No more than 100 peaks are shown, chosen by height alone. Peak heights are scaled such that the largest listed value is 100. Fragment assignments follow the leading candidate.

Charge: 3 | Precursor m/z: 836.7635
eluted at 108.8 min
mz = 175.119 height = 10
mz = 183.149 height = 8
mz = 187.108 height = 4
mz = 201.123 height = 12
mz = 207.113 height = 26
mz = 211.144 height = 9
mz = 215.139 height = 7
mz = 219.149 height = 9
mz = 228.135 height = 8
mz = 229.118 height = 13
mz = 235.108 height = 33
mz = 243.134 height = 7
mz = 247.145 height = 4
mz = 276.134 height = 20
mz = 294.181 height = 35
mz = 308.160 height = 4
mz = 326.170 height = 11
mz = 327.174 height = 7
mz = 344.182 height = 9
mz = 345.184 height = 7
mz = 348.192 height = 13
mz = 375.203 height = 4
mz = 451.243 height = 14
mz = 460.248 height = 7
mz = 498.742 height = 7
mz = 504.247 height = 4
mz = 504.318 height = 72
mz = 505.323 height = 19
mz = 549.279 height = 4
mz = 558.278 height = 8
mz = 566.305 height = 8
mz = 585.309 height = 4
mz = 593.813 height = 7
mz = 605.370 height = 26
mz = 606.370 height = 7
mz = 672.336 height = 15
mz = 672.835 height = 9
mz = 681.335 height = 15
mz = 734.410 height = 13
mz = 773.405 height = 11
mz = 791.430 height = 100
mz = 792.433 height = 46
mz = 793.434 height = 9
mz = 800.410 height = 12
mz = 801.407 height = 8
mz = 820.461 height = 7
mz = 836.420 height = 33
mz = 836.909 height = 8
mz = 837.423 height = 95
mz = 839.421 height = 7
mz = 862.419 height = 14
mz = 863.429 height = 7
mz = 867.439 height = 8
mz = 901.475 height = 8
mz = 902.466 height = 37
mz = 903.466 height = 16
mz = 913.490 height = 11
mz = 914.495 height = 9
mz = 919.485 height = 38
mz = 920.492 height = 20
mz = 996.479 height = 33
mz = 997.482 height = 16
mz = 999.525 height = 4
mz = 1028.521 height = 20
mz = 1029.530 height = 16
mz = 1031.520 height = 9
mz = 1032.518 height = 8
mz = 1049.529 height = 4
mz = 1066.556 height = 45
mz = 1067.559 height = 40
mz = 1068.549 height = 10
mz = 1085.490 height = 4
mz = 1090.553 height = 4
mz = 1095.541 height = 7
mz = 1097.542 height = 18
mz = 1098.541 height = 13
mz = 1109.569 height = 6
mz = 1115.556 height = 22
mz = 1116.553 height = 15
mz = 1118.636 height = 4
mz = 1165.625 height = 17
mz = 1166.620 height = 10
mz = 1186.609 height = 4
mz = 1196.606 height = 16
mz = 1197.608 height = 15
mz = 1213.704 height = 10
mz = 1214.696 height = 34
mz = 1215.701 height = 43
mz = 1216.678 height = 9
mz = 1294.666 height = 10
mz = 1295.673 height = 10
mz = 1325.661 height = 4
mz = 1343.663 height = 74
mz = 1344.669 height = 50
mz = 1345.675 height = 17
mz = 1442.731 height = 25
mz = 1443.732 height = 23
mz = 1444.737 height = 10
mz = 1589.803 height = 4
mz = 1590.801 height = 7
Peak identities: {"791.430": "y7", "1343.663": "b12", "504.318": "y4", "1344.669": "b12+i", "792.433": "y7+i", "1066.556": "y9", "1067.559": "y9+i", "919.485": "y8", "902.466": "y8-NH3", "294.181": "y2", "235.108": "b2", "207.113": "a2", "605.370": "y5", "1442.731": "b13", "1443.732": "b13+i", "1115.556": "b10", "1028.521": "b9", "920.492": "y8+i", "276.134": "internal FQ", "505.323": "y4+i", "1097.542": "b10-H2O", "1345.675": "b12+2i", "1165.625": "y10", "1029.530": "b9+i", "1196.606": "b11-H2O", "903.466": "y8-NH3+i", "1116.553": "b10+i", "1197.608": "b11-H2O+i", "672.336": "b12^2", "681.335": "internal PAHFID", "451.243": "y8-H2O^2", "1098.541": "b10-H2O+i", "734.410": "y6", "348.192": "b3", "229.118": "internal ID", "800.410": "b7", "201.123": "internal ID-CO", "913.490": "b8", "1166.620": "y10+i", "1294.666": "y11", "1444.737": "b13+2i", "1295.673": "y11+i", "219.149": "internal VF-CO", "793.434": "y7+2i", "914.495": "b8+i", "672.835": "b12^2+i", "211.144": "internal LP", "901.475": "y8-H2O", "183.149": "internal LP-CO", "566.305": "internal PAHFI", "558.278": "b10^2", "801.407": "b7+i", "460.248": "y8^2", "1590.801": "b14+i", "606.370": "y5+i", "504.247": "internal EVFQ", "1049.529": "y9-NH3", "1589.803": "b14", "187.108": "internal SV", "247.145": "internal VF", "375.203": "internal VFQ", "1325.661": "b12-H2O", "549.279": "b10-H2O^2"}
Possible peptides:
1. AYLPAHFIDSVEVFQGETPIFK: 0.99
Monoisotopic mass: 2507.2737 Da | Precursor mass error: -2.0 ppm | Bond coverage: 15 of 21 | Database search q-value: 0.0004 | Order taken from the database: A1-Y2, P4-F7, P19-I20, F21-K22

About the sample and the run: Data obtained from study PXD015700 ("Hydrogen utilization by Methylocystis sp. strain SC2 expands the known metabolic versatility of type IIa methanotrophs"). The biological material was derived from Methylocystis hydrogenophila. Sample conditions: strain: SC2; material: cells. Proteolysis was carried out with trypsin. The instrument used was Q Exactive.